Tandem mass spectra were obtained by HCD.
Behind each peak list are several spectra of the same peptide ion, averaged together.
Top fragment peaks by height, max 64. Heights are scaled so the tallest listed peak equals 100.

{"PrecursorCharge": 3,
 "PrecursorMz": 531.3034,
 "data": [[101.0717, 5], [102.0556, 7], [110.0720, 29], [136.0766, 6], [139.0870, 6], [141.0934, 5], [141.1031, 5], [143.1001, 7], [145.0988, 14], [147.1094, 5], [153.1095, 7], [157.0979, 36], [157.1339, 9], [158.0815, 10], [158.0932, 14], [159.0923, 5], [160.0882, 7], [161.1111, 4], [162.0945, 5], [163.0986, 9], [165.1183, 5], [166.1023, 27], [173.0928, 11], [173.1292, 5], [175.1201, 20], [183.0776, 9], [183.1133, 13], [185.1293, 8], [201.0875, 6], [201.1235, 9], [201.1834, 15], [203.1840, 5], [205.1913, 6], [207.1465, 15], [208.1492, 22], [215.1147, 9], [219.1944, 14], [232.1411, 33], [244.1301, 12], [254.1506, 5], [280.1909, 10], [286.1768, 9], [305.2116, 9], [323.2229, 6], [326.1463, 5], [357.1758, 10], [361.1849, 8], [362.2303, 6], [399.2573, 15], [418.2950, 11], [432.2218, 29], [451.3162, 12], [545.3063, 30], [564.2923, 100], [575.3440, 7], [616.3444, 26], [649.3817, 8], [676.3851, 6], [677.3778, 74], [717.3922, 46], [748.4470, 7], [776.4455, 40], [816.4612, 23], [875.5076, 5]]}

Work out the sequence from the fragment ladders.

The neutral mass of the precursor (m/z 531.3034, 3+) is 1590.888 Da.

Take water plus a proton (19.018) as the start and read the y series from the C-terminus:
y1 175.1201: +156.1023 = R
y2 232.1411: +57.0210 = G
y3 361.1849: +129.0438 = E
y4 432.2218: +71.0369 = A
y5 545.3063: +113.0845 = L/I
y6 616.3444: +71.0381 = A
y7 717.3922: +101.0478 = T
y8 816.4612: +99.0690 = V
What is left from the last y ion to MH+: 775.43 = an unread stretch

The b-ion series, read from the N-terminus, with a start of 1.007 (one proton):
b? 564.2923: +563.2850 = tentatively M + Q, after taking off the terminal +304.21, order unknown
b? 677.3778: +113.0855 = L/I
b? 776.4455: +99.0677 = V

The steps fix [563.2850 Da]LVVTALAEGR, where a mass stands for residues that they leave open. Mass does not tell L from I, so L stands for either.

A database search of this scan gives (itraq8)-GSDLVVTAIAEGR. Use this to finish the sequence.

- (itraq8)-GSD: calculated 563.286, observed 563.2850
Peptide mass: 1590.888 Da (calculated).

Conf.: 99%
Matched peaks: immonium E at 102.0556; internal TA-CO at 145.0988; internal AI-CO at 157.1339; y1-NH3 at 158.0932; internal TA at 173.0928; internal VT-CO at 173.1292; y1 at 175.1201; internal AE-H2O at 183.0776; internal VT-H2O at 183.1133; internal AI at 185.1293; internal AE at 201.0875; internal VT at 201.1235; y2-NH3 at 215.1147; y2 at 232.1411; internal TAI at 286.1768; intact tag at 305.2116; y3 at 361.1849; y4 at 432.2218; y5 at 545.3063; b3 at 564.2923; y6 at 616.3444; a4 at 649.3817; b4 at 677.3778; y7 at 717.3922; a5 at 748.4470; b5 at 776.4455; y8 at 816.4612